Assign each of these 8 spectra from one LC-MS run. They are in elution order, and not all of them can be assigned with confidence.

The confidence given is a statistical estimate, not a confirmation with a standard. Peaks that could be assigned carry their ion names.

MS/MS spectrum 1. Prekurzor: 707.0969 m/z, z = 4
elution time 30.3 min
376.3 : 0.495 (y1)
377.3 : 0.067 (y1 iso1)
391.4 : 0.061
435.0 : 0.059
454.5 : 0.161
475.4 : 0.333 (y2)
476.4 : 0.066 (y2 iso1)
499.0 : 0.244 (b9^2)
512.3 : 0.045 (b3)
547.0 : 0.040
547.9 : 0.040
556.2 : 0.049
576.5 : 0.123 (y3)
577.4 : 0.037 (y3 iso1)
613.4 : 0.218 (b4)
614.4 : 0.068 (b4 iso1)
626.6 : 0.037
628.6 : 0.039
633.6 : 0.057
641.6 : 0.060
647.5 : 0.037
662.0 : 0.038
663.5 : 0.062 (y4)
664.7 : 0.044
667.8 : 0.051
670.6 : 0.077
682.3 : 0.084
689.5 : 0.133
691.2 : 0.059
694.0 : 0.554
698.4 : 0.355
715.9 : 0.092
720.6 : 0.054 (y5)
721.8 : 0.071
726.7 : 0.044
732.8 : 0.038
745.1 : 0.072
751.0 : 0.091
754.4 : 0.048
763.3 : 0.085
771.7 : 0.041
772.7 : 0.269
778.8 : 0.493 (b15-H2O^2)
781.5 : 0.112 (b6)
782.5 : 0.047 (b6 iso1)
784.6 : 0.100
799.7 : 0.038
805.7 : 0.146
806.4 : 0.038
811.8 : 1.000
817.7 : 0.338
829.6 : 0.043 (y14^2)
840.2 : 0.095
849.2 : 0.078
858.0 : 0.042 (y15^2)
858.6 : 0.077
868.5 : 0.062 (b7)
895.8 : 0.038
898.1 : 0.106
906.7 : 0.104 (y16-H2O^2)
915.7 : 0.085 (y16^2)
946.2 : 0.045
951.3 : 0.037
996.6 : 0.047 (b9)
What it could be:
#1 (tmt)-APNTPASGAN(deam)GDGSM(ox)SQTQSGSTVK(tmt), strong, 90%

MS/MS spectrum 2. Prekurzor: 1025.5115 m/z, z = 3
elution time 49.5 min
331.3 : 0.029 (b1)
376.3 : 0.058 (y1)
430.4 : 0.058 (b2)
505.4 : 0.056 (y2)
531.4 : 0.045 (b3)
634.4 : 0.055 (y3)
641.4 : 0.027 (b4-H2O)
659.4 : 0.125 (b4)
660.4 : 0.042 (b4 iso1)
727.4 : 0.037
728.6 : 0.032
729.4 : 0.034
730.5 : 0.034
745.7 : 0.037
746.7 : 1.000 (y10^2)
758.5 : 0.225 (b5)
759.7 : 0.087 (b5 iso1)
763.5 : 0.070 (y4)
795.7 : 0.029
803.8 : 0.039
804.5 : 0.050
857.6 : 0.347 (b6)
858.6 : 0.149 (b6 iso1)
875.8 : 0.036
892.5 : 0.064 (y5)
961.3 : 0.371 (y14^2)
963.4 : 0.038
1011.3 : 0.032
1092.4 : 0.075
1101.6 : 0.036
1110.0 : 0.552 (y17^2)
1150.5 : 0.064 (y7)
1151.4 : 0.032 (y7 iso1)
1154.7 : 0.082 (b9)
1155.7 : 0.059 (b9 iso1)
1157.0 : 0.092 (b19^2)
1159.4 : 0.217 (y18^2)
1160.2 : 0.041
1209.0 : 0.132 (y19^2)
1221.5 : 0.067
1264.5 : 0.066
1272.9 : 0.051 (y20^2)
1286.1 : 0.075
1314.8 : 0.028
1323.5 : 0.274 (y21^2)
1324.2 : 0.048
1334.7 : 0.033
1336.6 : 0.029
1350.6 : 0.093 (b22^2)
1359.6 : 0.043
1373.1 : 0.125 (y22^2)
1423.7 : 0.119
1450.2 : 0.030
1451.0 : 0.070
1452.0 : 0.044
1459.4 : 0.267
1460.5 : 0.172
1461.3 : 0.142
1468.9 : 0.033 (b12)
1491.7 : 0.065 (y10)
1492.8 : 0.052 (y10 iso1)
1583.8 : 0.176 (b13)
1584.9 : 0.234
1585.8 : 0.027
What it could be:
#1 (tmt)-TVTQVVPAEGQEN(deam)GQREEEEEEK(tmt), very strong, 98%

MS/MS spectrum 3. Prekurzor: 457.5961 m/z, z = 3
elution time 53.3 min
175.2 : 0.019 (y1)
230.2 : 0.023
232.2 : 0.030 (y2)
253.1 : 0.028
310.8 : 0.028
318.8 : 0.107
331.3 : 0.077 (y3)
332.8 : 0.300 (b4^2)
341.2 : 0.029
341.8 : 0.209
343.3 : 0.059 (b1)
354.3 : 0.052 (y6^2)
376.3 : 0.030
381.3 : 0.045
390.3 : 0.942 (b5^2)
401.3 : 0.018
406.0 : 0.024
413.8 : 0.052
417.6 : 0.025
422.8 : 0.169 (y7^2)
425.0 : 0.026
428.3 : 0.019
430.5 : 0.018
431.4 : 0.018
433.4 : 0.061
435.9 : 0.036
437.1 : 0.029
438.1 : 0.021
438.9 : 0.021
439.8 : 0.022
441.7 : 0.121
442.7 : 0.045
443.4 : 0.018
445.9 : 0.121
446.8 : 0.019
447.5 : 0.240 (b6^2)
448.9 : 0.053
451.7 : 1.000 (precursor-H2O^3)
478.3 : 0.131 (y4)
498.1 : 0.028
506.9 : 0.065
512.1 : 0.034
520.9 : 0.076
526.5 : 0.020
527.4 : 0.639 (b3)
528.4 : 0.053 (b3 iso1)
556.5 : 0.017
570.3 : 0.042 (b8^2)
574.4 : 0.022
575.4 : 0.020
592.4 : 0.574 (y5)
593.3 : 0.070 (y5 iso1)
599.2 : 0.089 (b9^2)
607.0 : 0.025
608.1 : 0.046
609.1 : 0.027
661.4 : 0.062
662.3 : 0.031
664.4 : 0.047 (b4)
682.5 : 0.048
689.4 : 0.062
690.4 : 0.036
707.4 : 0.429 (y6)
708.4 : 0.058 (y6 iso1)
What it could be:
#1 (tmt)-ILAHN(deam)NFVGR, very strong, 98%

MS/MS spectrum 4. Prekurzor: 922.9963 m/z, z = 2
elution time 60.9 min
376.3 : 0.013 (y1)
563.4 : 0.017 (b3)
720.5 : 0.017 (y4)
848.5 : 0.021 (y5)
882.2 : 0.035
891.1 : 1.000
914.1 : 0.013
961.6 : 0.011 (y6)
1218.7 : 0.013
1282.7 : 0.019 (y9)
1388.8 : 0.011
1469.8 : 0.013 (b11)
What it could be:
#1 (tmt)-YGISSM(ox)IQSQEK(tmt), strong, 90%

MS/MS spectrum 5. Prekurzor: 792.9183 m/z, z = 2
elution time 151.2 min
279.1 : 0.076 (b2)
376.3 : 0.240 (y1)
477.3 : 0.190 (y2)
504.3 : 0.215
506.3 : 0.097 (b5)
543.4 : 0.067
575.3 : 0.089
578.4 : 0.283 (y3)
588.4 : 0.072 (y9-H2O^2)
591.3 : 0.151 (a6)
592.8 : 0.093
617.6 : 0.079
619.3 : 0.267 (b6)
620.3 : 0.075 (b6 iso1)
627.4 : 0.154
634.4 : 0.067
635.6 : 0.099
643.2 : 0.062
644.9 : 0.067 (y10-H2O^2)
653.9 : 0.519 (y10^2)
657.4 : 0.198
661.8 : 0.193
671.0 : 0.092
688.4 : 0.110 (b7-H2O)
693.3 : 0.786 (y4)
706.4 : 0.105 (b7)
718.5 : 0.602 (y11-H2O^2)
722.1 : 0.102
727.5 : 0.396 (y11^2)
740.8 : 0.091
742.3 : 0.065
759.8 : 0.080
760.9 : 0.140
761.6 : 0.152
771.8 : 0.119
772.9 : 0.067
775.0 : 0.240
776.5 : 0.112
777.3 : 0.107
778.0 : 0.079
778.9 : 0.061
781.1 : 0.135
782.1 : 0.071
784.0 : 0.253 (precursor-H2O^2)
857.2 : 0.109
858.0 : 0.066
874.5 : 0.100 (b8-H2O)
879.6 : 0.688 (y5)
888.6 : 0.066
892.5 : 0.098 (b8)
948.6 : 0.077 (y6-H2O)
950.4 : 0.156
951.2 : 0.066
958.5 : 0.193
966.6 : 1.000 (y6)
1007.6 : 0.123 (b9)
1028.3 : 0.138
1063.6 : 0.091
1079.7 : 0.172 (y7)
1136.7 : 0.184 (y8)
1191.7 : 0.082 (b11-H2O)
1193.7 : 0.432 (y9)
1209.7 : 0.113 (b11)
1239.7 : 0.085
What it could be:
#1 MFIGGLSWDTTK(tmt), very strong, 99%

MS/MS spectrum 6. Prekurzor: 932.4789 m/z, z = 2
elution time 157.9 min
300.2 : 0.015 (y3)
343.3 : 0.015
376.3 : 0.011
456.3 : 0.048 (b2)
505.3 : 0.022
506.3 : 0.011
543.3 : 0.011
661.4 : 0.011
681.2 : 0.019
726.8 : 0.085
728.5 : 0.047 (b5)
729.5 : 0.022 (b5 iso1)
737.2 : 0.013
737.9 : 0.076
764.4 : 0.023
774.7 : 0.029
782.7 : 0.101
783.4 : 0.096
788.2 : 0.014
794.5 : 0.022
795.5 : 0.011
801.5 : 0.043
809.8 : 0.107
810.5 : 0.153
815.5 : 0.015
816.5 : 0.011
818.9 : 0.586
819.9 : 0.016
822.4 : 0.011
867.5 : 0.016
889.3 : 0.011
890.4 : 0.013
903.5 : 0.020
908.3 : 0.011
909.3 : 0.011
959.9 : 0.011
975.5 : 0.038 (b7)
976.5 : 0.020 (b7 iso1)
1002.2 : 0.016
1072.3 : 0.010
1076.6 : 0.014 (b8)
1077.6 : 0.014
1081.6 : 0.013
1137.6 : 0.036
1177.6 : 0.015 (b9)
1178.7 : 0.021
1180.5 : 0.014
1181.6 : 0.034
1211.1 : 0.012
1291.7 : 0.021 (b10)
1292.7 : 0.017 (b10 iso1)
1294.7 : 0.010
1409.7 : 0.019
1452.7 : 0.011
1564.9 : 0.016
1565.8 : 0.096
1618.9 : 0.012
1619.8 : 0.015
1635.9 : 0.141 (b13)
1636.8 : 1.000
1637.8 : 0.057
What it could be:
#1 (tmt)-IISNASC(cam)TTNC(cam)LAPL, strong, 90%

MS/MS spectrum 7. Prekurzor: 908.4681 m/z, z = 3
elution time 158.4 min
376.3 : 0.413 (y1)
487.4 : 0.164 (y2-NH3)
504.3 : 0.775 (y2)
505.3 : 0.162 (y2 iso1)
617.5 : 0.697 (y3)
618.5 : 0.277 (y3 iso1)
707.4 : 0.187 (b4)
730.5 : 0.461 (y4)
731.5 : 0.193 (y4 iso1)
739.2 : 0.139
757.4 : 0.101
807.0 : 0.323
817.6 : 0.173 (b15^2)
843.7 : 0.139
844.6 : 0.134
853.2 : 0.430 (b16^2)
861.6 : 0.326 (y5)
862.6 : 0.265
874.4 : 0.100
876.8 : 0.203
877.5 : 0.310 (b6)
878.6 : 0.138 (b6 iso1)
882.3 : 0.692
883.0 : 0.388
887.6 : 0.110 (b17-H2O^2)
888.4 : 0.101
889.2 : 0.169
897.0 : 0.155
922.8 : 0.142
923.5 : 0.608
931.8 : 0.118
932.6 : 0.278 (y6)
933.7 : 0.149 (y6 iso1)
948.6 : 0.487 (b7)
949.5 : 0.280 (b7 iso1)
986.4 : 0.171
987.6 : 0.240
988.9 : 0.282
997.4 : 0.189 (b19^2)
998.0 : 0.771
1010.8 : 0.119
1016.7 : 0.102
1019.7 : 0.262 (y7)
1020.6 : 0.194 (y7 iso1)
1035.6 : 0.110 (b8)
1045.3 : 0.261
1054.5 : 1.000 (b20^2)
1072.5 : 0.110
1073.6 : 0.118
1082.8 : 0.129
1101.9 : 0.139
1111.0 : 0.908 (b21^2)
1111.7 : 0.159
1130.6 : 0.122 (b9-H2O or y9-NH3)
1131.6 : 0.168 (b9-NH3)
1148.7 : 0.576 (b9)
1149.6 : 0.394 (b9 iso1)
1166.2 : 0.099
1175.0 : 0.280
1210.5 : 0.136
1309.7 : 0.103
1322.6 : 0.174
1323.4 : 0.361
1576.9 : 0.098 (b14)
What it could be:
#1 (tmt)-QGEYGLASIC(cam)N(-nh3)GGGGASAMLIQK(tmt), moderate, 70%

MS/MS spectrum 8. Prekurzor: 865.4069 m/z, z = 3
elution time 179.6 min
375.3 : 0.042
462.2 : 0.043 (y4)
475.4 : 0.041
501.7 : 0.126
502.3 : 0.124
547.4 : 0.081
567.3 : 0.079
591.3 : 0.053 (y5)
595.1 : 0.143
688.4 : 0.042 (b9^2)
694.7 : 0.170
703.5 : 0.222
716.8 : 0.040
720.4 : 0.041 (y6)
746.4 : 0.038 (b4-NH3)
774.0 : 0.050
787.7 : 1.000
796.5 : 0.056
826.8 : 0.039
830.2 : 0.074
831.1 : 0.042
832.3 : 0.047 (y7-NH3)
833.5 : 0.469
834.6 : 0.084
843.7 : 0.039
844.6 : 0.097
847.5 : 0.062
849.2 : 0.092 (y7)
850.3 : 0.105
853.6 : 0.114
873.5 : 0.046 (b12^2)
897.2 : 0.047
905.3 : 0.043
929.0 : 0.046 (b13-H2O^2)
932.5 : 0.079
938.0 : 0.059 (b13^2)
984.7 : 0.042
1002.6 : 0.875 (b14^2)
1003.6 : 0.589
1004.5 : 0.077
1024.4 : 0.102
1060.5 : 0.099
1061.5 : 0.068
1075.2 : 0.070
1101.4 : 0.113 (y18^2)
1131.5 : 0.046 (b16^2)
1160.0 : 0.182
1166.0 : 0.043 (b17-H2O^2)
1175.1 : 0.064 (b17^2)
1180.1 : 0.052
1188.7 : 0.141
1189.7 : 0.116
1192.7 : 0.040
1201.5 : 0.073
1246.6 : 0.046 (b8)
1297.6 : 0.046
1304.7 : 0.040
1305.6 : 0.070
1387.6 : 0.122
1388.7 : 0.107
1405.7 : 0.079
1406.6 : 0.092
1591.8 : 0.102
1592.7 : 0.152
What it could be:
#1 (tmt)-M(diox)QQNIQELEEQLEEEESAR, weak, 40%

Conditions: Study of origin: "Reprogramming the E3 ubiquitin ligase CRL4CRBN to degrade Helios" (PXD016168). The sample was sourced from Homo sapiens. Experimental condition: run type: fraction series; strain: Jurkat; material: cells; health: T-cell acute lymphoblastic leukemia cell line; time: 4 hours; tmt channels: vehicle (DMSO) x3, ALV1 1 µM, ALV2 1 µM; fraction: 23. Proteolysis was carried out with trypsin. The spectra come from Orbitrap Fusion Lumos, and fragmentation was by CID. Fragment tolerance: 0.5 m/z.